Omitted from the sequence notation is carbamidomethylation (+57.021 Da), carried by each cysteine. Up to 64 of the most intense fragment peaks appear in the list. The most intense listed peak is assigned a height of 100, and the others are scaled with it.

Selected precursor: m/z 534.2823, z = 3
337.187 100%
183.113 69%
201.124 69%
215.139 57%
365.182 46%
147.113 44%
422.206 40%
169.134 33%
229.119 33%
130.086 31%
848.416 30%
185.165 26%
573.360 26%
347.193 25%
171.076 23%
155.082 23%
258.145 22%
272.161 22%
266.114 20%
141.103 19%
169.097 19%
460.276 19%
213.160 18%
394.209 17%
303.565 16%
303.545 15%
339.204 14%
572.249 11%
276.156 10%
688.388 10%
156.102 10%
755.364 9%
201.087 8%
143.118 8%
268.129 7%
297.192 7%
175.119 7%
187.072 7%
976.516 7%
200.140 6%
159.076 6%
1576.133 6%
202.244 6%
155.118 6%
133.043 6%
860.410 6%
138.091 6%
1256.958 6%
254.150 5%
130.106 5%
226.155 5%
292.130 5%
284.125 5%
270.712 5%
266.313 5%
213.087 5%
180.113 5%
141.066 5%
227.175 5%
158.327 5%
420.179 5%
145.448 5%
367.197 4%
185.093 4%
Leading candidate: EVIDPAKCN(deam)LLAEK
Confidence in the match: very high, 99%
Modifications: deamidation on N9 | Matched intensity: 32% | Source protein: Alpha-2-HS-glycoprotein (AHSG, A0A5F5Q0V8) | Location: 211-224 | Organism: Equus caballus | Observed mass: 1599.825 Da
Marked peaks: 147.113 [y1 +K] | 276.156 [y2 +E] | 347.193 [y3 +A] | 460.276 [y4 +L] | 573.360 [y5 +L] | 688.388 [y6 +N(deam)] | 848.416 [y7 +C] | 976.516 [y8 +K] | 229.119 [b2 +EV] | 130.086 [y1-NH3] | 258.145 [y2-H2O] | 201.124 [a2] | 284.125 [internal-DPA] | 297.192 [internal-PAK] | 572.249 [internal-PAKCN(deam)] | 133.043 [imm. C(cam)]

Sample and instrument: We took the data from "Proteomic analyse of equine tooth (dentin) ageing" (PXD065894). Sample origin: Equus caballus. Sample details: material: dentin. Proteolysis: trypsin. The measurements were made on Q Exactive HF.